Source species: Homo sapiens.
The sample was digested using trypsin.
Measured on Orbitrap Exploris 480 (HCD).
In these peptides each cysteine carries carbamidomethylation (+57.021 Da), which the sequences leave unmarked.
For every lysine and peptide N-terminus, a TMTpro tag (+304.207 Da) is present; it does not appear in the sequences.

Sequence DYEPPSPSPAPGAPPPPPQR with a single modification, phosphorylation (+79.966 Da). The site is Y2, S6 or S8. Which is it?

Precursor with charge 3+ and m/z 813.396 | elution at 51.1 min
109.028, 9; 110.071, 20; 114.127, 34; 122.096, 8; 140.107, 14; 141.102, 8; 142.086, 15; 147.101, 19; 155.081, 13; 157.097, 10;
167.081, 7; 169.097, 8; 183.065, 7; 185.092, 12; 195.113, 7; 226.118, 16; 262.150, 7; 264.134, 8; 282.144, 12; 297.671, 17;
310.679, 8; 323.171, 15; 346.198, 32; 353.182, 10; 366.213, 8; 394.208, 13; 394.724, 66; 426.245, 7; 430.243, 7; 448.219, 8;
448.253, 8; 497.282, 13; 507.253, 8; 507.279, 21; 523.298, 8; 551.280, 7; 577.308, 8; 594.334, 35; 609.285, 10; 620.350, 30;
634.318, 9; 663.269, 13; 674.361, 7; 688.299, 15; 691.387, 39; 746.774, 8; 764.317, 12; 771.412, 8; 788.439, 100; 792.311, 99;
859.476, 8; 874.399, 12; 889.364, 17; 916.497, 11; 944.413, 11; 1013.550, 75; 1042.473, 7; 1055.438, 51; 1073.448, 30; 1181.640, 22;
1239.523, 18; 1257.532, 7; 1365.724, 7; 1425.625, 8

Y2 bears the modification, and the peptide is DY[+79.9663]EPPSPSPAPGAPPPPPQR. Y2, not S6, is consistent with b(2) at 663.269, b(3) at 792.311 and b(4) at 889.364. Y2, not S8, is consistent with b(3) at 792.311, b(4) at 889.364 and b(6) at 1073.448.

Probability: 0.98
What each peak is:
141.102  int PA-CO
155.081  int PG
157.097  int PS-CO
167.081  int PS-H2O
169.097  int PA
185.092  int PS
195.113  int PP
226.118  int PQ
264.134  int PPS-H2O
282.144  int PPS
297.671  y(5)(2+)
323.171  int PPQ
346.198  y(6)(2+)
353.182  int PSPA
394.208  int PAPGA
394.724  y(7)(2+)
430.243  y(8)(2+)
497.282  y(4)
507.253  int PSPAPG
507.279  y(10)(2+)
577.308  y(5)-NH3
594.334  y(5)
663.269  b(2)
674.361  y(6)-NH3
691.387  y(6)
764.317  a(3)
771.412  y(7)-NH3
788.439  y(7)
792.311  b(3)
859.476  y(8)
889.364  b(4)
916.497  y(9)
1013.550  y(10)
1055.438  b(6)-H2O
1073.448  b(6)
1181.640  y(12)
1239.523  b(8)-H2O
1257.532  b(8)
1365.724  y(14)
1425.625  b(10)